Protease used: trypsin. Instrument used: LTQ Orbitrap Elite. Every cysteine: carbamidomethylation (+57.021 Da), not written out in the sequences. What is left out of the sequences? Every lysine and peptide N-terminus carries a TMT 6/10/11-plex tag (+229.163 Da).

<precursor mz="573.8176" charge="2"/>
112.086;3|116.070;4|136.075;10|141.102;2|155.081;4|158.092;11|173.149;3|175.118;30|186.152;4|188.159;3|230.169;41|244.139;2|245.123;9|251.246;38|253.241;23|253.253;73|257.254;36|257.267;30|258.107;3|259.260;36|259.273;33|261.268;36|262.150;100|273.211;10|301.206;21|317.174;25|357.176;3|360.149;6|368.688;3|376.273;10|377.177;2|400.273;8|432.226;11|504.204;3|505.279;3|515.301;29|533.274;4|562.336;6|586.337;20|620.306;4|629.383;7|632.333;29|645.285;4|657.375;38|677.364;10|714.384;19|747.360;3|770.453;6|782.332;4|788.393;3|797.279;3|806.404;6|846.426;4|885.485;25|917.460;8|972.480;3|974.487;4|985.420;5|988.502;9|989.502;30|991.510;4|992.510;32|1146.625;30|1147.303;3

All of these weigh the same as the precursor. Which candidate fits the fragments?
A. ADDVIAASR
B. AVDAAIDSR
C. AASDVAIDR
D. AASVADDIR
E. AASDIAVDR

Option B: AVDAAIDSR. The b and y ions that match come to 5 for A, 13 for B, 3 for C, 4 for D and 3 for E.

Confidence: secure, 99%
Fragment annotation:
112.09 → imm(R-NH3)
158.09 → y1-NH3
175.12 → y1
230.17 → cleaved tag
244.14 → y2-H2O
245.12 → y2-NH3
258.11 → internal DAA
262.15 → y2
273.21 → a1
301.21 → b1
357.18 → internal VDAA
360.15 → y3-NH3
377.18 → y3
400.27 → b2
515.30 → b3
586.34 → b4
629.38 → a5
632.33 → y6
657.38 → b5
747.36 → y7
770.45 → b6
846.43 → y8
885.49 → b7
1146.63 → precursor